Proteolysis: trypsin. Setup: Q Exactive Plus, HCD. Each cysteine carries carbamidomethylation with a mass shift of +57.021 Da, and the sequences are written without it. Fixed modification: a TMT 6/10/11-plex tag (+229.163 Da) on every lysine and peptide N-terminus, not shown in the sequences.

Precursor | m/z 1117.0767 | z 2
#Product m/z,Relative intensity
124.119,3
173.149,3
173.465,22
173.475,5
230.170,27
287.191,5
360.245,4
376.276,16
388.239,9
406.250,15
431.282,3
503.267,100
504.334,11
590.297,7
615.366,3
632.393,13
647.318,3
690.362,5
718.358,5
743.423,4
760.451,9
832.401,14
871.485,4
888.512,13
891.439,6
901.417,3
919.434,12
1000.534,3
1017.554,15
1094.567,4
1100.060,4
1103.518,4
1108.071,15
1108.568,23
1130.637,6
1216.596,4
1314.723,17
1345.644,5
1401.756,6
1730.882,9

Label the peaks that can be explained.
- 376.276: y1 +K
- 504.334: y2 +Q
- 632.393: y3 +Q
- 760.451: y4 +Q
- 888.512: y5 +Q
- 1017.554: y6 +E
- 1130.637: y7 +I
- 1314.723: y9 +PS
- 1401.756: y10 +S
- 1730.882: y14
- 287.191: b1 +G
- 388.239: b2 +T
- 503.267: b3 +N(deam)
- 590.297: b4 +S
- 647.318: b5 +G
- 718.358: b6 +A
- 832.401: b7 +N
- 919.434: b8 +S
- 1103.518: b10 +PS
- 1216.596: b11 +I
- 1345.644: b12 +E
- 615.366: y3-NH3
- 743.423: y4-NH3
- 871.485: y5-NH3
- 1000.534: y6-NH3
- 901.417: b8-H2O
- 360.245: a2
- 690.362: a6
- 891.439: a8
- 1108.071: prec-H2O 2+
- 1108.568: prec-NH3 2+
- 230.170: intact tag

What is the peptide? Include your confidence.
GTN(deam)SGANSPSIEQQQQK
Estimated probability: 0.99

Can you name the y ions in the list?
y1, y2, y3, y4, y5, y6, y7, y9, y10 and y14.

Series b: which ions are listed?
b1, b2, b3, b4, b5, b6, b7, b8, b10, b11 and b12.

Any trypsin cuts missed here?
No.